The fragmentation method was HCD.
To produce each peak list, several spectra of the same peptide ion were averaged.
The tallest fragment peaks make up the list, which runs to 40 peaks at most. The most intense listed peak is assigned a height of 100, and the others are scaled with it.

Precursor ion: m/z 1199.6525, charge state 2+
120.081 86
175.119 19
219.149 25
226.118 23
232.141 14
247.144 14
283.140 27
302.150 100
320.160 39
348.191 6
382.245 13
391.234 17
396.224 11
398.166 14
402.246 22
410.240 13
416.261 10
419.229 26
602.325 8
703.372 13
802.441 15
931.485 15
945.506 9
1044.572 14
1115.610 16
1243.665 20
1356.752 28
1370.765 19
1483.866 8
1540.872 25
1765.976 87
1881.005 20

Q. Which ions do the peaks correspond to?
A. 120.081 -> Imm-F | 175.119 -> y1 | 219.149 -> internal-FV-CO | 226.118 -> internal-PQ | 232.141 -> y2 | 247.144 -> internal-FV | 283.140 -> internal-PQG | 302.150 -> b3-H2O | 320.160 -> b3 | 348.191 -> internal-TFV | 391.234 -> a4 | 398.166 -> internal-DPQG | 402.246 -> y4 | 410.240 -> internal-PQGI(+14.02) | 419.229 -> b4 | 602.325 -> y6 | 703.372 -> y7 | 802.441 -> y8 | 931.485 -> y9 | 1044.572 -> y10 | 1115.610 -> y11 | 1243.665 -> y12 | 1356.752 -> y13 | 1483.866 -> y14 | 1540.872 -> y15 | 1765.976 -> y17 | 1881.005 -> y18

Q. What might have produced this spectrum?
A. ATFVVDPQGI(+14.02)IQAIEVTAEGIGR (confidence 99%)

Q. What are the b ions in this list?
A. b3 and b4.

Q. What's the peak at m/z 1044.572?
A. The ion y10 gives the peak at m/z 1044.572; it corresponds to the last 10 residues (IEVTAEGIGR), charge 1+.

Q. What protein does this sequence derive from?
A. Alkyl hydroperoxide reductase C (ahpC, P0AE08), residues 121 to 143.